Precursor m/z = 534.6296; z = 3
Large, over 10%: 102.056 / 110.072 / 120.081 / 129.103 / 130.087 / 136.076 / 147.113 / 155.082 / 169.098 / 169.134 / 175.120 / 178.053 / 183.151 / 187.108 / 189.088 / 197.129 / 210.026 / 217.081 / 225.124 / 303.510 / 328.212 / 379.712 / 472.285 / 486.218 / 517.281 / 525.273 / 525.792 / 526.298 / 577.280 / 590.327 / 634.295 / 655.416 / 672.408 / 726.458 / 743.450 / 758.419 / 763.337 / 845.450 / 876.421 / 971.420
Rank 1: ERYNAEIAPALVQK
Confidence: very likely, 90%
Other possibilities: -
Mods: none
Precursor mass error: +6.0 ppm
From protein: Large ribosomal subunit protein uL5 (rplE, A0ABT6T991)
Order not fixed by the main ion series: E1-A5, P9-Q13
Identified fragments:
102.056 → a1
129.103 → y1-H2O
130.087 → y1-NH3
136.076 → Imm-Y
147.113 → y1
328.212 → y6(2+)
634.295 → b5
655.416 → y6
726.458 → y7
763.337 → b6
876.421 → b7

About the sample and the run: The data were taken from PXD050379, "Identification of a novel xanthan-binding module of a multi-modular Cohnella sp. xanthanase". The sample comes from Cohnella sp. Sample details: strain: 56 VKM B-36720; genome: JAZDQE000000000; material: culture supernatant (secretome); extract: in-gel tryptic digest. Peptides were generated by digestion with trypsin. Which instrument and fragmentation? Q Exactive HF and HCD.